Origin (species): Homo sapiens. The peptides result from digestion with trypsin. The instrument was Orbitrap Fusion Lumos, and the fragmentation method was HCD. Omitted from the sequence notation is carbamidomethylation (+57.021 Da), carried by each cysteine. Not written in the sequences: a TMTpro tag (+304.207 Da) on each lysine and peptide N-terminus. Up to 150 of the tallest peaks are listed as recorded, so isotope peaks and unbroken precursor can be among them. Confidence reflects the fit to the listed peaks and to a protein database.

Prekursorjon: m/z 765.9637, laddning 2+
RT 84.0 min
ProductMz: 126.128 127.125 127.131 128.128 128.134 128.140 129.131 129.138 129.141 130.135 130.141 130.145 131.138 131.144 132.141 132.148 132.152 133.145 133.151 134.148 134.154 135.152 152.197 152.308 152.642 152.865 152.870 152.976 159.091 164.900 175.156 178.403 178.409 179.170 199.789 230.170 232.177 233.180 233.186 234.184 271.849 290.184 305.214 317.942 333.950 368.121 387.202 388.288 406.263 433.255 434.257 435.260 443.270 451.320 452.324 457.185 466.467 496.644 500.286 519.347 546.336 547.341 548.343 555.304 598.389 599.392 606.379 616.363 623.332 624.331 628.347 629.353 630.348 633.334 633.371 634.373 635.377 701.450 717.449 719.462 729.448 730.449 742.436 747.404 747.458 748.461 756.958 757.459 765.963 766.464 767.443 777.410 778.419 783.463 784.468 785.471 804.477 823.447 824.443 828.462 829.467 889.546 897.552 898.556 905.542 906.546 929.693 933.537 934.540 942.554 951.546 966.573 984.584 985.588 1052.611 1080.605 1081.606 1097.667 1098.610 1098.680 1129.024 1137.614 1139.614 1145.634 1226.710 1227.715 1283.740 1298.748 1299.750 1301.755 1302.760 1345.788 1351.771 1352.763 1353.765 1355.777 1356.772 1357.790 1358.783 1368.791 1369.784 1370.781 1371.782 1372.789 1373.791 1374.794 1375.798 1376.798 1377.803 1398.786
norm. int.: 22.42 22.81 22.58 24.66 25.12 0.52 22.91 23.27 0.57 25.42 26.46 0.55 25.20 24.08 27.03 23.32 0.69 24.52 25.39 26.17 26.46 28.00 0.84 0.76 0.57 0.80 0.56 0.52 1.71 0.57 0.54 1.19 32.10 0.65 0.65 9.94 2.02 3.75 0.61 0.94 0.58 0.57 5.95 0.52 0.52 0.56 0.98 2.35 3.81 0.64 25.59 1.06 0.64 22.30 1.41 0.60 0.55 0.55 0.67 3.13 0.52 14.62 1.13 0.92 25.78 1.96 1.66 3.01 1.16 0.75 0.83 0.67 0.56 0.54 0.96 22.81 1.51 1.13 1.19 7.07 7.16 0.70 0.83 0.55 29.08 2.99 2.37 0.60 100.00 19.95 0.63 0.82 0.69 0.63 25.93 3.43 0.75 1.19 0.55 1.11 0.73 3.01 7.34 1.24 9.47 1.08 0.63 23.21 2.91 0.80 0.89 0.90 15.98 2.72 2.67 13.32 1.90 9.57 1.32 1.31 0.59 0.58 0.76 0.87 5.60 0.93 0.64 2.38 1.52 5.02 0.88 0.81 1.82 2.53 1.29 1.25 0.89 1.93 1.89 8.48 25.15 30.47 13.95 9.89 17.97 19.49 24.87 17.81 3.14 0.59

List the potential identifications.
EISLWFK
Confidence: 0.99
Also possible: -

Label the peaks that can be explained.
m/z 126.128: reporter
m/z 127.125: reporter
m/z 127.131: reporter
m/z 128.128: reporter
m/z 128.134: reporter
m/z 128.140: reporter
m/z 129.131: reporter
m/z 129.138: reporter
m/z 129.141: reporter
m/z 130.135: reporter
m/z 130.141: reporter
m/z 130.145: reporter
m/z 131.138: reporter
m/z 131.144: reporter
m/z 132.141: reporter
m/z 132.148: reporter
m/z 132.152: reporter
m/z 133.145: reporter
m/z 133.151: reporter
m/z 134.148: reporter
m/z 134.154: reporter
m/z 135.152: reporter
m/z 159.091: imm W
m/z 305.214: intact tag
m/z 387.202: int(SLW)
m/z 406.263: a1
m/z 434.257: b1
m/z 435.260: b1 isotope
m/z 451.320: y1
m/z 452.324: y1 isotope
m/z 500.286: int(ISLW)
m/z 519.347: a2
m/z 547.341: b2
m/z 548.343: b2 isotope
m/z 598.389: y2
m/z 599.392: y2 isotope
m/z 606.379: a3
m/z 616.363: b3-H2O
m/z 634.373: b3
m/z 635.377: b3 isotope
m/z 719.462: a4
m/z 729.448: b4-H2O
m/z 730.449: b4-H2O isotope
m/z 747.458: b4
m/z 748.461: b4 isotope
m/z 756.958: prec-H2O++
m/z 757.459: prec-H2O++ isotope
m/z 765.963: prec++
m/z 766.464: prec++ isotope
m/z 784.468: y3
m/z 785.471: y3 isotope
m/z 897.552: y4
m/z 898.556: y4 isotope
m/z 905.542: a5
m/z 906.546: a5 isotope
m/z 933.537: b5
m/z 934.540: b5 isotope
m/z 966.573: y5-H2O
m/z 984.584: y5
m/z 985.588: y5 isotope
m/z 1052.611: a6
m/z 1080.605: b6
m/z 1081.606: b6 isotope
m/z 1097.667: y6

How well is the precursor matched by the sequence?
Taking 765.9624 as the calculated m/z, the error equals +1.7 ppm.